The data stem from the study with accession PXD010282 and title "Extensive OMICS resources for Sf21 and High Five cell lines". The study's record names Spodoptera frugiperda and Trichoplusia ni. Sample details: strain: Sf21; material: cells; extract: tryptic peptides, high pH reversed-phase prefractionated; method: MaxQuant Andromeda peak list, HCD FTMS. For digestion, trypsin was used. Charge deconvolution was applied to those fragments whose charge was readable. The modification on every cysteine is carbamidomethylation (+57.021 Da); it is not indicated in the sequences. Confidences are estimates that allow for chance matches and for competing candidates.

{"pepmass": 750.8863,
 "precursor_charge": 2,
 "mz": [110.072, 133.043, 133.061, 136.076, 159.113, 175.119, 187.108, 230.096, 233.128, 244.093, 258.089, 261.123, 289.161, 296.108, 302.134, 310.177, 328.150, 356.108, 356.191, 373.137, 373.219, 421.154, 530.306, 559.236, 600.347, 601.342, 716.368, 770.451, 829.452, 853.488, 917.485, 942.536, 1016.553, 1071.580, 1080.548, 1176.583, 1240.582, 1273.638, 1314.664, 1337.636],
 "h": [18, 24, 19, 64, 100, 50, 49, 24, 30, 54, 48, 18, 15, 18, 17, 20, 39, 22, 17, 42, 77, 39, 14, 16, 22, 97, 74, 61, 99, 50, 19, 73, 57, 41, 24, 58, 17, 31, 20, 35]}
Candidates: {"SVDQEIIDAQLNR": "toss-up, 50%", "SVDQEILDAQLNR": "toss-up, 50%"}
Leucine and isoleucine cannot be told apart here.
Explained peaks for the leading candidate: 159.113 (a2), 175.119 (y1), 187.108 (b2), 244.093 (internal DQ), 289.161 (y2), 302.134 (b3), 356.191 (internal QLN), 373.137 (internal DQE), 530.306 (y4), 559.236 (b5), 601.342 (y5), 716.368 (y6), 829.452 (y7), 942.536 (y8), 1071.580 (y9), 1314.664 (y11)